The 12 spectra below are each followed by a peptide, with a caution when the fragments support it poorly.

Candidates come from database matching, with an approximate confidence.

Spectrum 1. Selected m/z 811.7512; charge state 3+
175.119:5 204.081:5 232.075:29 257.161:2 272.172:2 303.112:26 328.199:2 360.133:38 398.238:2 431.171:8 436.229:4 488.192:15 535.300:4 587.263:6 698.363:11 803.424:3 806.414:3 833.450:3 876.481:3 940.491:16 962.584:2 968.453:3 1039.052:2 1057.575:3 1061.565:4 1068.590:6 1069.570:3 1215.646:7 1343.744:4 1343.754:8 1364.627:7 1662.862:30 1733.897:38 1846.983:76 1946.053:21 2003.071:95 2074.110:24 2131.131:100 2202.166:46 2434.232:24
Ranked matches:
1. [Carbamyl]-GMAGAGVLAGFDKFKELYVNFR (strong, 90%)
Precursor mass error: +0.3 ppm
Backbone bonds with an ion: 17 of 21
Source protein: ADP/ATP translocase (NEMVEDRAFT_v1g239511, A7RN38)
Protein positions: 279-300
Organism: Nematostella vectensis
Neutral mass: 2432.232 Da
Assigned peaks:
175.119 5 y1
204.081 5 a2
232.075 29 b2
257.161 2 ?
272.172 2 ?
303.112 26 b3
328.199 2 ?
360.133 38 b4
398.238 2 ?
431.171 8 b5
436.229 4 y3
488.192 15 b6
535.300 4 y4
587.263 6 b7
698.363 11 y5
803.424 3 y12^2+
806.414 3 ?
833.450 3 ?
876.481 3 ?
940.491 16 y7
962.584 2 ?
968.453 3 ?
1039.052 2 ?
1057.575 3 ?
1061.565 4 ?
1068.590 6 y8
1069.570 3 ?
1215.646 7 y9
1343.744 4 y10
1343.754 8 ?
1364.627 7 ?
1662.862 30 y13
1733.897 38 y14
1846.983 76 y15
1946.053 21 y16
2003.071 95 y17
2074.110 24 y18
2131.131 100 y19
2202.166 46 y20
2434.232 24 ?

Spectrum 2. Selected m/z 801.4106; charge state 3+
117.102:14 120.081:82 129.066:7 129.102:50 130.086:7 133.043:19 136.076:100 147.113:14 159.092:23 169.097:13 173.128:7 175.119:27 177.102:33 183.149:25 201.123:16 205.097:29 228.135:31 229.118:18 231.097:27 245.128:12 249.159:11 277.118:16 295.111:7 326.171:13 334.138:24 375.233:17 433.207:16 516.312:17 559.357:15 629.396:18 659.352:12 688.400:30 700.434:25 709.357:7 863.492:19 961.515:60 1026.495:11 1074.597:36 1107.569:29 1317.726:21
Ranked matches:
1. GFEVLYM[Oxidation]VEPIDEYAIQQLK isolated at M+1 (strong, 90%)
Backbone bonds with an ion: 11 of 19
Neutral mass: 2401.210 Da (M+1 peak)
Assigned peaks:
117.102 14 ?
120.081 82 imm F
129.066 7 ?
129.102 50 y1-H2O
130.086 7 y1-NH3
133.043 19 ?
136.076 100 imm Y
147.113 14 y1
159.092 23 ?
169.097 13 ?
173.128 7 ?
175.119 27 ?
177.102 33 a2
183.149 25 ?
201.123 16 internal EV-CO
205.097 29 b2
228.135 31 ?
229.118 18 internal EV
231.097 27 ?
245.128 12 ?
249.159 11 ?
277.118 16 internal FE
295.111 7 ?
326.171 13 internal VEP
334.138 24 b3
375.233 17 ?
433.207 16 b4
516.312 17 y4
559.357 15 ?
629.396 18 y5
659.352 12 y11^2+
688.400 30 ?
700.434 25 y6
709.357 7 b6
863.492 19 y7
961.515 60 ?
1026.495 11 ?
1074.597 36 ?
1107.569 29 y9
1317.726 21 ?

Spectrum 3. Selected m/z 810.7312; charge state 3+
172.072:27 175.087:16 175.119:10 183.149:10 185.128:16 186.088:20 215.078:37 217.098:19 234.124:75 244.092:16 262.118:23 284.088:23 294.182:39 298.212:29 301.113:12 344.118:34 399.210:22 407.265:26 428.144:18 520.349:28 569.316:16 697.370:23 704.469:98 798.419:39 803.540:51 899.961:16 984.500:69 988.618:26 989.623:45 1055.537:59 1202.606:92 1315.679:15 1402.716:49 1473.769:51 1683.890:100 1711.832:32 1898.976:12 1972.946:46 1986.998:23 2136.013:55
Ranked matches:
1. [Carbamyl]-GNETSTNPIASIFAWTQGLSHR (moderate, 75%)
2. another sequence or form (very weak, 25%)
Neutral mass: 2429.172 Da
Assigned peaks:
172.072 27 ?
175.087 16 ?
175.119 10 y1
183.149 10 ?
185.128 16 internal IA
186.088 20 internal QG
215.078 37 b2
217.098 19 ?
234.124 75 ?
244.092 16 internal NE
262.118 23 ?
284.088 23 ?
294.182 39 ?
298.212 29 ?
301.113 12 ?
344.118 34 b3
399.210 22 y3
407.265 26 ?
428.144 18 b4-NH3
520.349 28 ?
569.316 16 y5
697.370 23 y6
704.469 98 ?
798.419 39 y7
803.540 51 ?
899.961 16 ?
984.500 69 y8
988.618 26 ?
989.623 45 ?
1055.537 59 y9
1202.606 92 y10
1315.679 15 y11
1402.716 49 y12
1473.769 51 y13
1683.890 100 y15
1711.832 32 ?
1898.976 12 y17
1972.946 46 ?
1986.998 23 ?
2136.013 55 ?

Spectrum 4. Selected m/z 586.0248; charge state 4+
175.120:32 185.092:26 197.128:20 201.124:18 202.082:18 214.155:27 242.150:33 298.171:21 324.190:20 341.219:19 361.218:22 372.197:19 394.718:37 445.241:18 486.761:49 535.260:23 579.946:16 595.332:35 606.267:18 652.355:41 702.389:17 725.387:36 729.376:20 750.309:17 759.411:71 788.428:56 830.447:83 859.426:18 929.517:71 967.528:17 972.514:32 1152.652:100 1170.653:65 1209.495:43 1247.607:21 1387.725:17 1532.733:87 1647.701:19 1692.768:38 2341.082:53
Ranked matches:
1. KYEDIC[Carbamidomethyl]PSTH[Carbamidomethyl]NMNVPHVSR (very weak, 20%)
2. KYEDIC[Carbamidomethyl]PSTHNM[Carbamidomethyl]NVPHVSR (very weak, 5%)
3. KYEDIC[Carbamidomethyl]PSTHNMNVPH[Carbamidomethyl]VSR (very weak, 5%)
4. another sequence or form (moderate, 70%)
Neutral mass: 2340.070 Da
Assigned peaks, taking the likeliest candidate:
175.120 32 y1
185.092 26 ?
197.128 20 ?
201.124 18 ?
202.082 18 ?
214.155 27 ?
242.150 33 ?
298.171 21 y5^2+
324.190 20 ?
341.219 19 ?
361.218 22 y3
372.197 19 ?
394.718 37 ?
445.241 18 ?
486.761 49 ?
535.260 23 ?
579.946 16 ?
595.332 35 y5
606.267 18 ?
652.355 41 ?
702.389 17 ?
725.387 36 ?
729.376 20 ?
750.309 17 ?
759.411 71 ?
788.428 56 ?
830.447 83 ?
859.426 18 ?
929.517 71 ?
967.528 17 ?
972.514 32 ?
1152.652 100 ?
1170.653 65 ?
1209.495 43 ?
1247.607 21 y10
1387.725 17 ?
1532.733 87 y13
1647.701 19 b13
1692.768 38 y14
2341.082 53 prec

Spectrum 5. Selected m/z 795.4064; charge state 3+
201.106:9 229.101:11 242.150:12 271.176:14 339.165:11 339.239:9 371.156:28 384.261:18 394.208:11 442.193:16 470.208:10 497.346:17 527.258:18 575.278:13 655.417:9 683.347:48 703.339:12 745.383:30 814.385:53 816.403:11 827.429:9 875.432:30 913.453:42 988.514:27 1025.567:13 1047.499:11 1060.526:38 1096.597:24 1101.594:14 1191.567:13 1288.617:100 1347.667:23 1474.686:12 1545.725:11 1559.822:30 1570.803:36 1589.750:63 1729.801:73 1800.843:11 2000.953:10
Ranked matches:
1. [Carbamyl]-KVIISAPSADAPMFVMGVNHEK (strong, 90%)
Precursor mass error: -2.3 ppm
Backbone bonds with an ion: 15 of 21
Source protein: Glyceraldehyde-3-phosphate dehydrogenase (NEMVEDRAFT_v1g243086, A7S5Y2)
Protein positions: 116-137
Organism: Nematostella vectensis
Neutral mass: 2383.197 Da
Assigned peaks:
201.106 9 internal PM-CO
229.101 11 internal PM
242.150 12 ?
271.176 14 b2
339.165 11 ?
339.239 9 ?
371.156 28 internal PSAD
384.261 18 b3
394.208 11 ?
442.193 16 internal PSADA
470.208 10 ?
497.346 17 b4
527.258 18 y4
575.278 13 ?
655.417 9 b6
683.347 48 y6
703.339 12 ?
745.383 30 ?
814.385 53 y7
816.403 11 ?
827.429 9 ?
875.432 30 ?
913.453 42 y8
988.514 27 ?
1025.567 13 b10
1047.499 11 ?
1060.526 38 y9
1096.597 24 b11
1101.594 14 ?
1191.567 13 y10
1288.617 100 y11
1347.667 23 ?
1474.686 12 y13
1545.725 11 y14
1559.822 30 ?
1570.803 36 ?
1589.750 63 ?
1729.801 73 y16
1800.843 11 y17
2000.953 10 y19

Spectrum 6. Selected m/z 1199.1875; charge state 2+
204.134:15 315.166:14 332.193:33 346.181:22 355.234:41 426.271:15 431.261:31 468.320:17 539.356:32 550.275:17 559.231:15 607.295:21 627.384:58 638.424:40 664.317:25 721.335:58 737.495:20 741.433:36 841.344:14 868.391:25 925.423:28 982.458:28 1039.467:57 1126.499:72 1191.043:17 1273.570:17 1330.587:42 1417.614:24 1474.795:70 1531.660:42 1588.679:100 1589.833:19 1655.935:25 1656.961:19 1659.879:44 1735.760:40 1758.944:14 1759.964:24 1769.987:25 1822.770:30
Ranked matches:
1. IIQLAVVANPSHLEAVNPVVQGK isolated at M+1 (very strong, 99%)
Backbone bonds with an ion: 11 of 22
Source protein: 2-oxoglutarate dehydrogenase complex component E1 (NEMVEDRAFT_v1g189628, A7SGK7)
Protein positions: 299-321
Organism: Nematostella vectensis
Neutral mass: 2396.360 Da (M+1 peak)
Assigned peaks:
204.134 15 y2
315.166 14 y3-NH3
332.193 33 y3
346.181 22 ?
355.234 41 b3
426.271 15 internal IQLA
431.261 31 y4
468.320 17 b4
539.356 32 b5
550.275 17 ?
559.231 15 ?
607.295 21 ?
627.384 58 y6
638.424 40 b6
664.317 25 ?
721.335 58 ?
737.495 20 b7
741.433 36 y7
841.344 14 ?
868.391 25 ?
925.423 28 ?
982.458 28 ?
1039.467 57 ?
1126.499 72 ?
1191.043 17 ?
1273.570 17 ?
1330.587 42 ?
1417.614 24 ?
1474.795 70 y14
1531.660 42 ?
1588.679 100 ?
1589.833 19 ?
1655.935 25 b16
1656.961 19 ?
1659.879 44 y16
1735.760 40 ?
1758.944 14 y17
1759.964 24 ?
1769.987 25 b17
1822.770 30 ?

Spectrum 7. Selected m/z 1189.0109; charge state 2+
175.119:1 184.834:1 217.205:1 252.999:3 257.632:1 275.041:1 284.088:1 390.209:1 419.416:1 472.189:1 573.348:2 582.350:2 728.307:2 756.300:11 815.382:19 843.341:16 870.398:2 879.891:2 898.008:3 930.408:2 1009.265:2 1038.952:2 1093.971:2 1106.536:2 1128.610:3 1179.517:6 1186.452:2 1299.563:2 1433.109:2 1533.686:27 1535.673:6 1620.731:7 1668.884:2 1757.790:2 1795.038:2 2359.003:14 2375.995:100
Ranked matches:
1. GGGEGGGFHSPMDIFDMFFGTGR isolated at M+1 (strong, 90%)
Backbone bonds with an ion: 9 of 22
Source protein: DnaJ homolog subfamily A member 1 (NEMVEDRAFT_v1g241689, A7RZ26)
Protein positions: 74-96
Organism: Nematostella vectensis
Neutral mass: 2376.007 Da (M+1 peak)
Assigned peaks:
175.119 1 y1
184.834 1 ?
217.205 1 ?
252.999 3 ?
257.632 1 ?
275.041 1 ?
284.088 1 ?
390.209 1 y4
419.416 1 ?
472.189 1 ?
573.348 2 ?
582.350 2 ?
728.307 2 a9
756.300 11 b9
815.382 19 y7
843.341 16 b10
870.398 2 y15-H2O^2+
879.891 2 ?
898.008 3 ?
930.408 2 y8
1009.265 2 ?
1038.952 2 ?
1093.971 2 y20-H2O^2+
1106.536 2 ?
1128.610 3 ?
1179.517 6 prec-H2O^2+
1186.452 2 b13
1299.563 2 b14
1433.109 2 ?
1533.686 27 y13
1535.673 6 ?
1620.731 7 y14
1668.884 2 ?
1757.790 2 y15
1795.038 2 ?
2359.003 14 ?
2375.995 100 ?

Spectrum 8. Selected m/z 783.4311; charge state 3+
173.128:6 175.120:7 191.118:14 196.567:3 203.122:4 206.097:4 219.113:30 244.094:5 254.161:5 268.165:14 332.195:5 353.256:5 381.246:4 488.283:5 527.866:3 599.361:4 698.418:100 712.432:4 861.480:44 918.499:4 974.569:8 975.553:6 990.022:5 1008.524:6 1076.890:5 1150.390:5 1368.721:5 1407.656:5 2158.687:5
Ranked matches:
1. AFLPGIISLSMDQLYPILAER isolated at M+1 (strong, 90%)
Backbone bonds with an ion: 9 of 20
Source protein: Importin N-terminal domain-containing protein (NEMVEDRAFT_v1g205085, A7S0X1)
Protein positions: 896-916
Organism: Nematostella vectensis
Neutral mass: 2347.271 Da (M+1 peak)
Assigned peaks:
173.128 6 ?
175.120 7 y1
191.118 14 a2
196.567 3 ?
203.122 4 ?
206.097 4 ?
219.113 30 b2
244.094 5 internal DQ
254.161 5 ?
268.165 14 internal LPG
332.195 5 b3
353.256 5 ?
381.246 4 ?
488.283 5 y4
527.866 3 ?
599.361 4 b6
698.418 100 y6
712.432 4 b7
861.480 44 y7
918.499 4 ?
974.569 8 y8
975.553 6 ?
990.022 5 ?
1008.524 6 ?
1076.890 5 ?
1150.390 5 ?
1368.721 5 ?
1407.656 5 ?
2158.687 5 ?

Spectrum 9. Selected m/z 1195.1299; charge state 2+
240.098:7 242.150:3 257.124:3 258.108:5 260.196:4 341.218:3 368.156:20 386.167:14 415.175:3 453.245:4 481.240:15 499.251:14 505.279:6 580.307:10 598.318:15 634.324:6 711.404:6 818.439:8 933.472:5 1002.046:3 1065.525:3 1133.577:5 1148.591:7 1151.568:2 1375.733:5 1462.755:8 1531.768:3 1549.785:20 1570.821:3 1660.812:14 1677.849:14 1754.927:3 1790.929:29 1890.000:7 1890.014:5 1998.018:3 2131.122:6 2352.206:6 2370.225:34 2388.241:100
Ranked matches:
1. EQQIVIQSSGGLSKDAIENMIK isolated at M+1 (very strong, 99%)
Backbone bonds with an ion: 15 of 21
Source protein: Stress-70 protein, mitochondrial (NEMVEDRAFT_v1g86017, A7RLN7)
Protein positions: 501-522
Organism: Nematostella vectensis
Neutral mass: 2388.245 Da (M+1 peak)
Assigned peaks:
240.098 7 b2-H2O
242.150 3 internal QI
257.124 3 internal QQ
258.108 5 b2
260.196 4 y2
341.218 3 internal QIV
368.156 20 b3-H2O
386.167 14 b3
415.175 3 ?
453.245 4 ?
481.240 15 b4-H2O
499.251 14 b4
505.279 6 y4
580.307 10 b5-H2O
598.318 15 b5
634.324 6 y5
711.404 6 b6
818.439 8 y7
933.472 5 y8
1002.046 3 y19^2+
1065.525 3 ?
1133.577 5 ?
1148.591 7 y10
1151.568 2 ?
1375.733 5 y13
1462.755 8 y14
1531.768 3 y15-H2O
1549.785 20 y15
1570.821 3 b15
1660.812 14 y16-NH3
1677.849 14 y16
1754.927 3 b17
1790.929 29 y17
1890.000 7 y18
1890.014 5 ?
1998.018 3 b19
2131.122 6 y20
2352.206 6 ?
2370.225 34 ?
2388.241 100 prec

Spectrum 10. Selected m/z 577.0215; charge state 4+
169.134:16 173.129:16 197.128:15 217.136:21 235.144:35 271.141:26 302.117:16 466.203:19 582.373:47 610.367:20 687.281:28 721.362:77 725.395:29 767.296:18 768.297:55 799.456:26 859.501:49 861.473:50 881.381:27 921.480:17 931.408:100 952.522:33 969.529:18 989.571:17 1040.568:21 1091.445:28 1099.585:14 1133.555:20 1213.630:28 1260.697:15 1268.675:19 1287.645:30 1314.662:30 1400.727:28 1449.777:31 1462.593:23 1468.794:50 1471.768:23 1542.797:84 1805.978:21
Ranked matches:
1. RKDPLDVQFNC[Carbamidomethyl]PFC[Carbamidomethyl]NHEK isolated at M+1 (strong, 90%)
Backbone bonds with an ion: 7 of 17
Source protein: Transcription elongation factor 1 homolog (NEMVEDRAFT_v1g163771, A7RXA0)
Protein positions: 15-32
Organism: Nematostella vectensis
Neutral mass: 2304.057 Da (M+1 peak)
Assigned peaks:
169.134 16 ?
173.129 16 ?
197.128 15 ?
217.136 21 ?
235.144 35 ?
271.141 26 ?
302.117 16 ?
466.203 19 y7^2+
582.373 47 a5
610.367 20 b5
687.281 28 y5
721.362 77 ?
725.395 29 b6
767.296 18 ?
768.297 55 ?
799.456 26 ?
859.501 49 ?
861.473 50 ?
881.381 27 ?
921.480 17 ?
931.408 100 y7
952.522 33 b8
969.529 18 ?
989.571 17 ?
1040.568 21 ?
1091.445 28 y8
1099.585 14 b9
1133.555 20 ?
1213.630 28 b10
1260.697 15 ?
1268.675 19 ?
1287.645 30 ?
1314.662 30 ?
1400.727 28 ?
1449.777 31 ?
1462.593 23 y11-H2O
1468.794 50 ?
1471.768 23 ?
1542.797 84 ?
1805.978 21 ?

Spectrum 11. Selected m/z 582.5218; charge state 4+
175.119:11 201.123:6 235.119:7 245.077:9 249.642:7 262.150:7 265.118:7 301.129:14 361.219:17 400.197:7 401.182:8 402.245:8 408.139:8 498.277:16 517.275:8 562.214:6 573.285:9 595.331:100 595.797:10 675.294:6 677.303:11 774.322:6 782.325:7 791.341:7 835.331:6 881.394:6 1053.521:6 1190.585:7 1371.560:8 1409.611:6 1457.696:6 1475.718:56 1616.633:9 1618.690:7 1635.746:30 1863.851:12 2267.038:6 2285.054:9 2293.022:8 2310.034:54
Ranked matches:
1. [Carbamyl]-KYEDIC[Carbamidomethyl]PSTHNMNVPHVSR (strong, 85%)
2. another sequence or form (very weak, 15%)
Precursor mass error: -0.1 ppm
Backbone bonds with an ion: 10 of 18
Source protein: Eukaryotic translation initiation factor 5A (NEMVEDRAFT_v1g176002, A7T0N1)
Protein positions: 71-89
Organism: Nematostella vectensis
Neutral mass: 2326.058 Da
Assigned peaks:
175.119 11 y1
201.123 6 ?
235.119 7 internal PH
245.077 9 internal ED
249.642 7 y4^2+
262.150 7 y2
265.118 7 ?
301.129 14 ?
361.219 17 y3
400.197 7 ?
401.182 8 ?
402.245 8 ?
408.139 8 internal YED
498.277 16 y4
517.275 8 ?
562.214 6 b4-NH3
573.285 9 ?
595.331 100 y5
595.797 10 y10^2+
675.294 6 b5-NH3
677.303 11 ?
774.322 6 ?
782.325 7 ?
791.341 7 ?
835.331 6 b6-NH3
881.394 6 ?
1053.521 6 y9
1190.585 7 y10
1371.560 8 b11-NH3
1409.611 6 ?
1457.696 6 y13-H2O
1475.718 56 y13
1616.633 9 b13-NH3
1618.690 7 ?
1635.746 30 y14
1863.851 12 y16
2267.038 6 ?
2285.054 9 ?
2293.022 8 ?
2310.034 54 ?

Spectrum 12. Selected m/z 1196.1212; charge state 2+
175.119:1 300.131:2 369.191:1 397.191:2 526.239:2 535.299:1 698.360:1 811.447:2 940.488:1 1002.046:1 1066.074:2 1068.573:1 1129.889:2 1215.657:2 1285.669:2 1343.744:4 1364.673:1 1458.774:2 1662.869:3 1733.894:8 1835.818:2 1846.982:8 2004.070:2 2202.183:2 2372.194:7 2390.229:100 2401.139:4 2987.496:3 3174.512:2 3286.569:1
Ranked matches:
1. GMAGAGVLAGFDKFKELYVNFR isolated at M+1 (very strong, 99%)
Backbone bonds with an ion: 15 of 21
Source protein: ADP/ATP translocase (NEMVEDRAFT_v1g239511, A7RN38)
Protein positions: 279-300
Organism: Nematostella vectensis
Neutral mass: 2390.228 Da (M+1 peak)
Assigned peaks:
175.119 1 y1
300.131 2 ?
369.191 1 ?
397.191 2 ?
526.239 2 b7-H2O
535.299 1 y4
698.360 1 y5
811.447 2 y6
940.488 1 y7
1002.046 1 y17^2+
1066.074 2 y19^2+
1068.573 1 y8
1129.889 2 ?
1215.657 2 y9
1285.669 2 ?
1343.744 4 y10
1364.673 1 ?
1458.774 2 y11
1662.869 3 y13
1733.894 8 y14
1835.818 2 ?
1846.982 8 y15
2004.070 2 ?
2202.183 2 y20
2372.194 7 ?
2390.229 100 prec
2401.139 4 ?
2987.496 3 ?
3174.512 2 ?
3286.569 1 ?

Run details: In terms of species, the sample is from Nematostella vectensis. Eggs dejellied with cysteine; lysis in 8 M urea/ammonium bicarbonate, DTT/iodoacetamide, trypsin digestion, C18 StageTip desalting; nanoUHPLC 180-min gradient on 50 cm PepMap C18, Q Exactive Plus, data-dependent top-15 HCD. Proteolysis: trypsin. Note that fragments of known charge are reported as if singly charged.